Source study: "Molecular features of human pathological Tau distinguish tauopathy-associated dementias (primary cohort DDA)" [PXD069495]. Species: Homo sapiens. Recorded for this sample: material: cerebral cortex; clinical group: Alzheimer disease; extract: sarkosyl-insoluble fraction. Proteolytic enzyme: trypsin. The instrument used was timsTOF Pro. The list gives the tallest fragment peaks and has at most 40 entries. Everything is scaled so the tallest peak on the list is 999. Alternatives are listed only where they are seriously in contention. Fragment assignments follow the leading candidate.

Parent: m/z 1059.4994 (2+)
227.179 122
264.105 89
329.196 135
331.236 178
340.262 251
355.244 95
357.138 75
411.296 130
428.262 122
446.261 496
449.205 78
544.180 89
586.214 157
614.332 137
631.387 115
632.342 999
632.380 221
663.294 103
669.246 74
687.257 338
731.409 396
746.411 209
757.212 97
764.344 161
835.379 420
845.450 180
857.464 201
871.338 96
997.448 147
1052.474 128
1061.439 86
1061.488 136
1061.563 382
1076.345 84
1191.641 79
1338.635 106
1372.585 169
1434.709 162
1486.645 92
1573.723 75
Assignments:
| m/z | ion |
|---|---|
| 632.342 | y5 |
| 446.261 | y4 |
| 731.409 | y6 |
| 340.262 | b3 |
| 746.411 | b7 |
| 845.450 | y7 |
| 331.236 | y3 |
| 1372.585 | y11 |
| 614.332 | y5-H2O |
| 411.296 | b4 |
| 227.179 | b2 |
| 631.387 | b6 |
| 1486.645 | b13 |
Peptide call: LLLAGYDDFNC(triox)NVWDALK (prob. 85%)
Mods: trioxidation on C11; Theoretical neutral mass: 2116.9776 Da; Precursor error: +3.2 ppm; Explained intensity: 47%; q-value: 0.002; Organism: Homo sapiens; Neutral mass: 2116.984 Da; Order not fixed by the main ion series: G5-Y6, D8-C11, A16-K18